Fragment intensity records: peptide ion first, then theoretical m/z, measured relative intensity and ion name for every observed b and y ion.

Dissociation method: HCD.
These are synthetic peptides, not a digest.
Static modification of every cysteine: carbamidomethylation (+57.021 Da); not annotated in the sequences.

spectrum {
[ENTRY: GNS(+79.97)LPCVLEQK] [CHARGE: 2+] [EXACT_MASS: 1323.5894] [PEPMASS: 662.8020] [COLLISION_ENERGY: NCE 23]
873.45 100 [y7],
147.11 15 [y1],
517.30 12 [y4],
404.21 10 [y3],
437.23 10 [y7++],
339.07 5 [b3],
172.07 4 [b2],
275.17 4 [y2],
452.15 4 [b4],
986.53 4 [y8],
616.37 3 [y5],
776.40 3 [y6],
1153.53 3 [y9],
634.29 2 [y10++]
}

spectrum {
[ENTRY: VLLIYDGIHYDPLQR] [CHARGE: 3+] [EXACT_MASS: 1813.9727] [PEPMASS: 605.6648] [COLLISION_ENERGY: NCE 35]
513.31 100 [y4],
213.16 45 [b2],
688.83 35 [y11++],
464.74 34 [y7++],
928.46 31 [y7],
791.40 25 [y6],
745.38 21 [y12++],
801.92 18 [y13++],
549.79 17 [y9++],
628.34 14 [y5],
607.30 11 [y10++],
326.24 9 [b3],
175.12 8 [y1],
1098.57 7 [y9],
1376.66 7 [y11],
1213.60 6 [y10],
303.18 2 [y2],
521.28 2 [y8++],
858.46 2 [y14++],
1041.55 2 [y8]
}

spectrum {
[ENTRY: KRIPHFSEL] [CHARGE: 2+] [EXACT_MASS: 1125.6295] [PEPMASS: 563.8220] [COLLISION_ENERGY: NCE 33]
498.27 100 [b8++],
390.24 98 [b6++],
632.40 83 [b5],
433.75 70 [b7++],
316.70 48 [b5++],
779.47 32 [b6],
285.20 23 [b2],
398.29 23 [b3],
729.36 16 [y6],
261.14 8 [y2],
495.24 8 [y4],
348.18 7 [y3],
495.34 6 [b4],
632.30 6 [y5],
132.10 5 [y1],
842.44 5 [y7],
866.50 5 [b7],
995.54 5 [b8],
998.54 5 [y8]
}

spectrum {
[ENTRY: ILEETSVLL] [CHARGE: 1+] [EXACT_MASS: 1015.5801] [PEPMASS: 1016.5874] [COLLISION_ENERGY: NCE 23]
772.41 100 [b7],
885.49 84 [b8],
673.34 25 [b6],
586.31 17 [b5],
485.26 8 [b4],
790.42 8 [y7],
532.33 5 [y5],
227.18 3 [b2],
661.38 3 [y6],
356.22 2 [b3]
}

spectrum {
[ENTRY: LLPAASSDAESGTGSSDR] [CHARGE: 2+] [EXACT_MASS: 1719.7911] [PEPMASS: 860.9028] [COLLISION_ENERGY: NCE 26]
747.82 100 [y16++],
1255.50 6 [y13],
766.33 4 [y8],
1494.63 4 [y16],
227.18 3 [b2],
966.41 3 [y10],
1168.47 3 [y12],
1326.54 3 [y14],
466.30 2 [b5],
679.30 2 [y7],
804.36 2 [y17++],
895.38 2 [y9],
1081.44 2 [y11],
521.23 1 [y5]
}

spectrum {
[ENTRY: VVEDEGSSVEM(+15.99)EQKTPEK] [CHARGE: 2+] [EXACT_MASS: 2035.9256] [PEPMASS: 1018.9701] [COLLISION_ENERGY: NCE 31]
373.21 100 [y3],
199.14 38 [b2],
919.90 37 [y16++],
474.26 35 [y4],
1135.53 30 [y9],
1465.68 29 [y13],
797.87 22 [y14++],
1321.63 21 [y11],
969.44 16 [y17++],
733.35 15 [y13++],
855.38 15 [y15++],
602.35 14 [y5],
1234.60 14 [y10],
1664.73 14 [b15],
803.34 13 [b8],
443.21 12 [b4],
1838.80 12 [y16],
147.11 11 [y1],
716.31 11 [b7],
1408.66 11 [y12],
1006.49 10 [y8],
859.45 9 [y7],
902.41 8 [b9]
}

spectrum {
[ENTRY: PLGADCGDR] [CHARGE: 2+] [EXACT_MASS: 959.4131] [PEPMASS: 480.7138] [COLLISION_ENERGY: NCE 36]
750.28 100 [y7],
507.20 86 [y4],
175.12 72 [y1],
863.37 48 [y8],
622.22 43 [y5],
211.14 17 [b2],
693.26 13 [y6],
268.17 10 [b3],
347.17 8 [y3]
}

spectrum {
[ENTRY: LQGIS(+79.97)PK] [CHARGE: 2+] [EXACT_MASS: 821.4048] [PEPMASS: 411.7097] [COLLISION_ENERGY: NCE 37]
244.17 100 [y2],
147.11 28 [y1],
242.15 13 [b2],
581.27 9 [y5],
411.16 7 [y3],
299.17 4 [b3],
262.63 1 [y4++]
}

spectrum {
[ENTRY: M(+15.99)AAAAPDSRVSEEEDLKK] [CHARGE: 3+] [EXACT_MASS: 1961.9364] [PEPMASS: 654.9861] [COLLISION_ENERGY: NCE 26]
837.42 100 [y15++],
872.94 87 [y16++],
766.38 73 [y13++],
219.08 53 [b2],
660.34 52 [y11++],
801.90 51 [y14++],
290.12 35 [b3],
361.15 19 [b4],
432.19 18 [b5],
908.46 16 [y17++],
388.29 6 [y3],
644.27 5 [b7],
147.11 4 [y1],
275.21 3 [y2],
788.33 3 [b15++],
717.86 2 [y12++],
503.32 1 [y4],
632.36 1 [y5],
761.40 1 [y6]
}

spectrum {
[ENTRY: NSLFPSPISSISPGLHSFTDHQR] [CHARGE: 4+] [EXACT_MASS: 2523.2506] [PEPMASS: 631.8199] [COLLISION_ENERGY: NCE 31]
834.91 100 [y15++],
691.33 81 [y12++],
647.82 79 [y11++],
315.17 41 [b3],
791.39 32 [y14++],
440.24 28 [y3],
462.23 26 [b4],
890.41 26 [y7],
626.99 24 [y17+++],
891.45 22 [y16++],
747.88 21 [y13++],
939.98 21 [y17++],
514.24 15 [y8++],
1027.47 15 [y8],
1294.63 15 [y11],
202.08 13 [b2],
646.32 13 [b6],
656.31 9 [y5],
599.29 8 [y10++],
1381.66 8 [y12],
688.35 7 [y19+++],
737.37 7 [y20+++],
803.38 7 [y6],
983.49 7 [y18++],
175.12 6 [y1],
432.21 6 [y11+++],
656.00 6 [y18+++],
1032.02 6 [y19++],
461.23 5 [y12+++],
743.37 5 [b7],
555.26 3 [y4],
943.49 3 [b9],
303.18 2 [y2],
559.29 2 [b5],
570.78 2 [y9++],
856.46 2 [b8],
1197.58 2 [y10]
}